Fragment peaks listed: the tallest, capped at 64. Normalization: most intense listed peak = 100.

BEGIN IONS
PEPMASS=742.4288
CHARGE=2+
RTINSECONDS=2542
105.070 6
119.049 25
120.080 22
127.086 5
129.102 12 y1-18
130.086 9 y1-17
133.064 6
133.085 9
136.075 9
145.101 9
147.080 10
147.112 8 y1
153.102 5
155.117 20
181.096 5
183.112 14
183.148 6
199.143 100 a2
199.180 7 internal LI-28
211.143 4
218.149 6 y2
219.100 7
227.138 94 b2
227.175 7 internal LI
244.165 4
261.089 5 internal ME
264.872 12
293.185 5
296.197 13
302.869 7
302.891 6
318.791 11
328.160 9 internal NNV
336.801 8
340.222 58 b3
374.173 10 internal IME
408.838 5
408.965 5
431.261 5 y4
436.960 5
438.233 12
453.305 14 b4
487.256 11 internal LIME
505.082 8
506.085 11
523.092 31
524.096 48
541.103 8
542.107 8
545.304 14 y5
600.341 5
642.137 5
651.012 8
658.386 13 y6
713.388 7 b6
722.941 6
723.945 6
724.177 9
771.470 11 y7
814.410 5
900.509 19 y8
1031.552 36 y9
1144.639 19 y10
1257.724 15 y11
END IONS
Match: [+26.0157]-TVLIMELINNVAK
How sure: fairly confident
Modifications: an acetaldehyde adduct on the N-terminus
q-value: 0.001
Protein: ATP synthase F(1) complex catalytic subunit beta, mitochondrial (Atp5f1b, P56480)
Location: 213-225
Neutral mass: 1482.843 Da

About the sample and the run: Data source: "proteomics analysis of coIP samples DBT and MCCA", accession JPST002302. Sample from Mus musculus. Sample details: genotype: wild type; treatment: anti-DBT antibody pull-down. Digestion protease: trypsin. Instrument used: Q Exactive. Fragmentation used: HCD.